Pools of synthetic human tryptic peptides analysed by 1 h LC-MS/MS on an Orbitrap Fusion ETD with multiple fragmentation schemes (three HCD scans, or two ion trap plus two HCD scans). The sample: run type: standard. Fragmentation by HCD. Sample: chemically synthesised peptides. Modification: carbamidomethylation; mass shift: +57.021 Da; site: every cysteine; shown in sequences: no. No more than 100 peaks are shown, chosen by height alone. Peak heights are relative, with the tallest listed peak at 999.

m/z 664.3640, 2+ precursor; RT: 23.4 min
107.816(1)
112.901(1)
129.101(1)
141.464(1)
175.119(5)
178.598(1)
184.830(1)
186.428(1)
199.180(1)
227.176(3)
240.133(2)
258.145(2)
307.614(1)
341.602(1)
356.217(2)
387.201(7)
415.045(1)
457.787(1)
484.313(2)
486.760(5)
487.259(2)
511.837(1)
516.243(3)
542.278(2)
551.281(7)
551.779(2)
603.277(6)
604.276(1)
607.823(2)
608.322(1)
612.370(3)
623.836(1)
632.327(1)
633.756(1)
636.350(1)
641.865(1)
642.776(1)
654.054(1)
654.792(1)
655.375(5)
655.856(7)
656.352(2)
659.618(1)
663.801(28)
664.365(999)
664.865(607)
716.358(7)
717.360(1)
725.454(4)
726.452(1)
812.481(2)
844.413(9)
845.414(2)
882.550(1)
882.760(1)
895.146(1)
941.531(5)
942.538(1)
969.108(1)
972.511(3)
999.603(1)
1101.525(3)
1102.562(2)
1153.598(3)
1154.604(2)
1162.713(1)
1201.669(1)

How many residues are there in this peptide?
The peptide has 11 residues.

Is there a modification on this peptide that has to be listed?
No reportable modification.

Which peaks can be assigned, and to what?
175.119 y1, 387.201 y3, 516.243 y4, 603.277 y5, 716.358 y6, 844.413 y7, 972.511 y8, 486.760 y8 2+, 551.281 y9 2+, 607.823 y10 2+, 227.176 b2, 356.217 b3, 484.313 b4, 612.370 b5, 725.454 b6, 812.481 b7, 941.531 b8, 1153.598 b10, 542.278 y9-H2O 2+, 199.180 a2, 655.856 p-NH3 2+, 664.365 p 2+, 240.133 int. EK-H2O, 258.145 int. EK, 487.259 y8 2+ isotope, 551.779 y9 2+ isotope, 604.276 y5 isotope, 608.322 y10 2+ isotope, 664.865 p 2+ isotope, 717.360 y6 isotope, 726.452 b6 isotope, 845.414 y7 isotope, 942.538 b8 isotope, 1154.604 b10 isotope

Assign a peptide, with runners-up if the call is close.
1) LLEKQLSEPDR - confident